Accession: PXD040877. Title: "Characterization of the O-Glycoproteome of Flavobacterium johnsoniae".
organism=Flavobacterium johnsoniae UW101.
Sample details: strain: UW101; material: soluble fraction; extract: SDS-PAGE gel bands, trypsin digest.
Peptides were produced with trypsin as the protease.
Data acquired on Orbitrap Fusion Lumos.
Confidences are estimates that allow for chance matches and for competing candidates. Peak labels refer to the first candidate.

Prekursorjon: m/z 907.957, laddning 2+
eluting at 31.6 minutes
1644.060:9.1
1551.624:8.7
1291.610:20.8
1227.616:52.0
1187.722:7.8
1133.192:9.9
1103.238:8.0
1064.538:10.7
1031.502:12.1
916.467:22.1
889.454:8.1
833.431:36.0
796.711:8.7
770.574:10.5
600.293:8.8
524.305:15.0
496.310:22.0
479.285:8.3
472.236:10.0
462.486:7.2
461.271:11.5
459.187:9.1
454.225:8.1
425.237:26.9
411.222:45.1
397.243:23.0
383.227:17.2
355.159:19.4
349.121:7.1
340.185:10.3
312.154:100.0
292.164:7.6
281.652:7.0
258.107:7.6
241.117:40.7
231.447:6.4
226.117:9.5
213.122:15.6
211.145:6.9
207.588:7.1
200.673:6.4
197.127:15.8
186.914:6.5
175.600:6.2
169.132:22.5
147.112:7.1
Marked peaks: 147.112 -> y(1), 461.271 -> y(4), 833.431 -> y(8), 1291.610 -> y(12), 197.127 -> b(2), 340.185 -> b(3), 411.222 -> b(4), 524.305 -> b(5), 916.467 -> y(9)-64, 1227.616 -> y(12)-64, 169.132 -> a(2), 383.227 -> a(4), 496.310 -> a(5), 312.154 -> int PE[Methyl]A, 425.237 -> int PE[Methyl]AL, 459.187 -> int PVDM[Oxidation], 472.236 -> int PSSTV, 600.293 -> int PSSTVQ
Putative peptide: VPE[Methyl]ALPVDM[Oxidation]PSSTVQSK, 40%
Observed mass: 1813.899 Da